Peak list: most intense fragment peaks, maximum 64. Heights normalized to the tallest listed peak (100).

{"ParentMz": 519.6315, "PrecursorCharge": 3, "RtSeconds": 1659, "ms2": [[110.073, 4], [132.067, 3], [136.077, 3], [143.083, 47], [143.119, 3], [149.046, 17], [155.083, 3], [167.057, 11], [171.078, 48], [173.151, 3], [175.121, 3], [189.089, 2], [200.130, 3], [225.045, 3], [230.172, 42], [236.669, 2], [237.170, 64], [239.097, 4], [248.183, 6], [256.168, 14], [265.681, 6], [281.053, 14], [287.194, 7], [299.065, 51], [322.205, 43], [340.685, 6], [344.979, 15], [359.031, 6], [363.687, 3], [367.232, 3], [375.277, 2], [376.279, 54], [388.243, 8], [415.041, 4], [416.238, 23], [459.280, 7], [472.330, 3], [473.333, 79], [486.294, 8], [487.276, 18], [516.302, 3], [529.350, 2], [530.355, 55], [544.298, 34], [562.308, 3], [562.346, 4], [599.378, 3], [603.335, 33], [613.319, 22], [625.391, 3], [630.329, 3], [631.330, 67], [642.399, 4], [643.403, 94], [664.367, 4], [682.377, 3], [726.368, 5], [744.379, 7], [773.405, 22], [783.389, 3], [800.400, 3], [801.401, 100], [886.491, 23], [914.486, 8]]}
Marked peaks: 376.279: y1+; 473.333: y2+; 237.170: y2++; 530.355: y3+; 265.681: y3++; 643.403: y4+; 322.205: y4++; 287.194: b1+; 416.238: b2+; 487.276: b3+; 544.298: b4+; 631.330: b5+; 744.379: b6+; 801.401: b7+; 914.486: b8+; 625.391: y4-H2O+; 613.319: b5-H2O+; 726.368: b6-H2O+; 783.389: b7-H2O+; 388.243: a2+; 459.280: a3+; 516.302: a4+; 603.335: a5+; 773.405: a7+; 886.491: a8+; 143.083: internal P[+15.9949]G-CO; 155.083: internal GP; 171.078: internal P[+15.9949]G; 230.172: cleaved tag
What it could be:
  [+229.1629]-GEAGSP[+15.9949]GIP[+15.9949]GPK[+229.1629]	good, 90%
Mass error: +7.4 ppm; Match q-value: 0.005; Observed mass: 1555.873 Da

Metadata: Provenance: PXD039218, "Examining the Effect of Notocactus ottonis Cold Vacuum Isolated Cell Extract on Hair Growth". Skin proteins extracted, FASP trypsin digestion, TMT 10-plex labelling, basic pH reversed-phase stage-tip fractionation into 12 fractions, LC-MS/MS on Q Exactive. Experimental condition: organism: Mus musculus; material: skin; treatment: vehicle (propylene glycol, ethanol, water); time: 1 week; fraction: 4. The digestion used trypsin. MS instrument: Q Exactive | fragmentation: HCD.